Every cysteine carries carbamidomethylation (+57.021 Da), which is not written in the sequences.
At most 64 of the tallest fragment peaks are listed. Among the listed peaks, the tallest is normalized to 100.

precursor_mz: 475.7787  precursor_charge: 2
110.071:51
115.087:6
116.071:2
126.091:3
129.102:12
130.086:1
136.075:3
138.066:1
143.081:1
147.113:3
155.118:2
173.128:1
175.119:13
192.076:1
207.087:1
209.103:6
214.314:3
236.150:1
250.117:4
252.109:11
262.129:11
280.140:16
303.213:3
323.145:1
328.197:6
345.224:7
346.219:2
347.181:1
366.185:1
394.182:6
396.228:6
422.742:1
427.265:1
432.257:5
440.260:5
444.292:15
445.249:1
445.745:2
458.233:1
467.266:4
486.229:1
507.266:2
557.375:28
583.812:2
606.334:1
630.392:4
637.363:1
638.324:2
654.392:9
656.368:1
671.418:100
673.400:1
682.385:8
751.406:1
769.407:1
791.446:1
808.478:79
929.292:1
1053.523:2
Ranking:
1) AAHNLVK(+42.01)R: near certain, 99%
Elemental formula: C41H71N15O11 | Precursor error: -3.0 ppm | Bonds covered: 7 of 7 | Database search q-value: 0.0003 | Protein match: ATP-dependent 6-phosphofructokinase, muscle type (Pfkm, P47857) | Residues: 101-108 | Neutral mass: 949.543 Da | Stretches of unproven order: none
Assigned peaks: [(110.071, "Imm-H"), (115.087, "a2"), (126.091, "Imm-K(ac)-NH3"), (143.081, "b2"), (175.119, "y1"), (209.103, "internal AH"), (252.109, "internal HN"), (262.129, "b3-H2O"), (280.140, "b3"), (323.145, "internal AHN"), (328.197, "y2-NH3"), (345.224, "y2"), (366.185, "a4"), (394.182, "b4"), (396.228, "y6-NH3++"), (427.265, "y3-NH3"), (440.260, "y7++"), (444.292, "y3"), (467.266, "parent-NH3++"), (507.266, "b5"), (557.375, "y4"), (606.334, "b6"), (654.392, "y5-NH3"), (671.418, "y5"), (791.446, "y6-NH3"), (808.478, "y6")]

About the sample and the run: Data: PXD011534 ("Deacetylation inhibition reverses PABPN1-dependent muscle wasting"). The sample was obtained from Mus musculus. The sample: genotype: PABPN1 knockdown (shRNA); extract: acetyl-lysine peptide enrichment. The digesting enzyme was trypsin. Acquired on Q Exactive.